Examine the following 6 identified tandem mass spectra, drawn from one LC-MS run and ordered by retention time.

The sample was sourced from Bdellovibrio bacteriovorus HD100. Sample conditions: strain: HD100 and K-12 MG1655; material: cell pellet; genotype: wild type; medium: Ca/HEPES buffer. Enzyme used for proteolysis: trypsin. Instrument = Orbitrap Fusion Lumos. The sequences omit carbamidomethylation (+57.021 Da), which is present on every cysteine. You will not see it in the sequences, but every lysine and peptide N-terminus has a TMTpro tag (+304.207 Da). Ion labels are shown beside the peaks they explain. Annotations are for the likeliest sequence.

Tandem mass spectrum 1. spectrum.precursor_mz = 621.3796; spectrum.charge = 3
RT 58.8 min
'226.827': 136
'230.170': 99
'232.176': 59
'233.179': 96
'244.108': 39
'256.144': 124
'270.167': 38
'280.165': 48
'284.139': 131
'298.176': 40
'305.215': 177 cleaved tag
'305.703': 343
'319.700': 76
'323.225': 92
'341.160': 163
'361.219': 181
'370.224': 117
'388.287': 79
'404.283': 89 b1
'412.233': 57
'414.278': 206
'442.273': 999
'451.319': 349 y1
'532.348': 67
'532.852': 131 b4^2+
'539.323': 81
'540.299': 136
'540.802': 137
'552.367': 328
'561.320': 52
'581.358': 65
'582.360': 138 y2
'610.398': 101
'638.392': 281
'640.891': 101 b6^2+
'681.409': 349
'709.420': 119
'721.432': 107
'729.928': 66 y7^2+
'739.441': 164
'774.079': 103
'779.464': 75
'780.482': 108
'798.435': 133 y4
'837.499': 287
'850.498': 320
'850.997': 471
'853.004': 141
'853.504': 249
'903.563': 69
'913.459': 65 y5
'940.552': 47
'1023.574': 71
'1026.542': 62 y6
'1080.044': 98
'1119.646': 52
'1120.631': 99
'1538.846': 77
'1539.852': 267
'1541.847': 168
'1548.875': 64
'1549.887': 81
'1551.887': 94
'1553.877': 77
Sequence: VKLDTDMK - 0.90
Precursor mass error: +0.3 ppm
Cleavages seen: 6 of 7

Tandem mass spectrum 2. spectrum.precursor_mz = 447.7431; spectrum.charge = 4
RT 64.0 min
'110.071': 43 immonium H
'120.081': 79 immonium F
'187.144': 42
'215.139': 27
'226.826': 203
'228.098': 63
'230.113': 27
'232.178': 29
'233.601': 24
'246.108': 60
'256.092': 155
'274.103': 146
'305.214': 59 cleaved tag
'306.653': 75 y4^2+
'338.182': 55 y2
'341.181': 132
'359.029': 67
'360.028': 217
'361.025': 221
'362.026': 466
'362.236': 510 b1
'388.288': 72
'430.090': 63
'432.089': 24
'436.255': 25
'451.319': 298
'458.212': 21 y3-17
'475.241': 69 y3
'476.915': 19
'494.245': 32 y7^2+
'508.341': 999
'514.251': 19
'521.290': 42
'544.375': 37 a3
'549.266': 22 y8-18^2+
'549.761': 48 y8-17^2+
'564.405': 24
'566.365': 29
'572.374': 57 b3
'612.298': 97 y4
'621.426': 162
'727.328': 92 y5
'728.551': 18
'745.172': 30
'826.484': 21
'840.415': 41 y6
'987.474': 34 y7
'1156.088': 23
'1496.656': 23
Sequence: GPITQFIDHHYR - 0.99
Precursor mass error: -0.4 ppm
Cleavages seen: 8 of 11

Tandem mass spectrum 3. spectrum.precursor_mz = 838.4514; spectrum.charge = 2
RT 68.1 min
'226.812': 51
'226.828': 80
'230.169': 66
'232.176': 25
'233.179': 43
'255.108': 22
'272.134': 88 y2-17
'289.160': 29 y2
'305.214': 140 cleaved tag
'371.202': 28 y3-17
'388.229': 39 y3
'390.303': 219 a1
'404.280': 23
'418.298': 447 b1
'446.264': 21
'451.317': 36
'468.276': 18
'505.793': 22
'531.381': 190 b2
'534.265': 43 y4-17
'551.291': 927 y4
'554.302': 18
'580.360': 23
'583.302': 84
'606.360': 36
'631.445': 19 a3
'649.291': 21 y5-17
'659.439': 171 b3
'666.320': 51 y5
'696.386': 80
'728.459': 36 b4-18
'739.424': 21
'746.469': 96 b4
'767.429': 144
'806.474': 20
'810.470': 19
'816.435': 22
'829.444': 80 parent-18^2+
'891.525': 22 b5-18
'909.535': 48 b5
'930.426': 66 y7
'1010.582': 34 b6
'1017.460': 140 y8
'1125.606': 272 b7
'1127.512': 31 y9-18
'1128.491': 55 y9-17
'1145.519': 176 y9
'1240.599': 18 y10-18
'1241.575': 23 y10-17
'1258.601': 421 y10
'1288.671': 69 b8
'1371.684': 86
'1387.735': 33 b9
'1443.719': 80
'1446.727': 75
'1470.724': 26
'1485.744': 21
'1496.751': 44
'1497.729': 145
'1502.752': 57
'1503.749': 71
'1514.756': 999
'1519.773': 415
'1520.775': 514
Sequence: IIQSYTDYVNR - 0.99
Precursor mass error: -1.1 ppm
Cleavages seen: 9 of 10

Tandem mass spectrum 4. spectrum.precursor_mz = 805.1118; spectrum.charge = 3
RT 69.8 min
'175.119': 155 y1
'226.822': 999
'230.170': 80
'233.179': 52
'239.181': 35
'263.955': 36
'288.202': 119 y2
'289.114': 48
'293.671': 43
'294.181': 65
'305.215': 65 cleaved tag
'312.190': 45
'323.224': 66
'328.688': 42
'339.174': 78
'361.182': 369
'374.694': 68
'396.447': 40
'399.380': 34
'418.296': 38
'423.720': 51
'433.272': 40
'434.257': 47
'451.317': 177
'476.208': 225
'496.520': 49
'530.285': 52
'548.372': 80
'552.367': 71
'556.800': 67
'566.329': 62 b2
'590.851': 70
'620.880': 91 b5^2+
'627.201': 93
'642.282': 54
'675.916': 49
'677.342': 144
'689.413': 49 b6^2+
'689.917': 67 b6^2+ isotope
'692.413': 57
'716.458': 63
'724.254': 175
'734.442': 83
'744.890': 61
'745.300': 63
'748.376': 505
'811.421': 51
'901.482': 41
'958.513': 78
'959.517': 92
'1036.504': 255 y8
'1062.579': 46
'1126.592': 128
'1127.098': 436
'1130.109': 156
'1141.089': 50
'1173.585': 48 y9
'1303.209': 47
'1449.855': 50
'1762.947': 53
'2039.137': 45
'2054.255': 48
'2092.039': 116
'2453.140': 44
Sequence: NFLKEHPEYMVELR - 0.90
Precursor mass error: +0.6 ppm
Cleavages seen: 5 of 13

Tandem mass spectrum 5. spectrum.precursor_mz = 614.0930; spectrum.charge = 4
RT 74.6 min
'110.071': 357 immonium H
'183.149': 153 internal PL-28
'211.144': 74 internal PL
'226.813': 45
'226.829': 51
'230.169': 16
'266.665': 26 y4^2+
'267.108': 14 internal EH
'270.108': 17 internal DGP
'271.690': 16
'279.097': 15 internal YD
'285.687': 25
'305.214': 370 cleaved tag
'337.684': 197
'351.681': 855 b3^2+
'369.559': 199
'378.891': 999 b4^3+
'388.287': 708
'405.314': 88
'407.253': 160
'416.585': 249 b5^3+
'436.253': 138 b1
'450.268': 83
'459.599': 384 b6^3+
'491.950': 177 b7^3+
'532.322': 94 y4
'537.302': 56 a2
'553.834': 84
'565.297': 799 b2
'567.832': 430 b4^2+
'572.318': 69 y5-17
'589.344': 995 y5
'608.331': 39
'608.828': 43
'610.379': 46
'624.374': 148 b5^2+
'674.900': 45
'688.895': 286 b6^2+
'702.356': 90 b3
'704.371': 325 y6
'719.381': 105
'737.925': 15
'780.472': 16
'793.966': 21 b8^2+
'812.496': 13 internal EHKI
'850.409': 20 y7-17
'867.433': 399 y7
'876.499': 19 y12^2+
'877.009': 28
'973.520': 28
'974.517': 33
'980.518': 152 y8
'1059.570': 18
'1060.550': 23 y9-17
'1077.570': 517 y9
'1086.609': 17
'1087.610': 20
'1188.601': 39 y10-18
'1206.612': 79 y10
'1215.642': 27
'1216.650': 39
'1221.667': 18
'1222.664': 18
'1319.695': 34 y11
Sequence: MEHKIEPLYDGPLFR - 0.99
Precursor mass error: -0.2 ppm
Cleavages seen: 11 of 14

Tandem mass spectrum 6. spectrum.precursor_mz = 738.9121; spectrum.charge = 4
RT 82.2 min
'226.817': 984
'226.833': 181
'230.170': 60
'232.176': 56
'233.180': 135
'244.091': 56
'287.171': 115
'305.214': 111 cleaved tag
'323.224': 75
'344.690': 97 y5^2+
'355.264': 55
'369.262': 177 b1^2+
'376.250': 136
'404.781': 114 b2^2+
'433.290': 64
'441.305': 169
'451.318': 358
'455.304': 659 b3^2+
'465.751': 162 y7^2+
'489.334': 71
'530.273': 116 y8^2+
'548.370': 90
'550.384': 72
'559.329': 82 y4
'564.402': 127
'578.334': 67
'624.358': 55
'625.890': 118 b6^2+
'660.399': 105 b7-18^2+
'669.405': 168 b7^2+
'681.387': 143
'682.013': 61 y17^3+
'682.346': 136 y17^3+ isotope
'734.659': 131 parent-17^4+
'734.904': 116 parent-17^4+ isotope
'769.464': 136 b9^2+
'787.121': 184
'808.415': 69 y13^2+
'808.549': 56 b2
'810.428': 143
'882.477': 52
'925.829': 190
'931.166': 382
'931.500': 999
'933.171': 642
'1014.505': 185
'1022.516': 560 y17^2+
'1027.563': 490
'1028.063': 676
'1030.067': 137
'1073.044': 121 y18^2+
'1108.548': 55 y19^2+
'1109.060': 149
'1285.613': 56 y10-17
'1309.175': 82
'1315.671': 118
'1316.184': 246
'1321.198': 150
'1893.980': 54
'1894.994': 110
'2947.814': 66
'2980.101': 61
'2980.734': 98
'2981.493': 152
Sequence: KATPPFSLSLNEELEELRDR - 0.99
Precursor mass error: -0.7 ppm
Cleavages seen: 10 of 19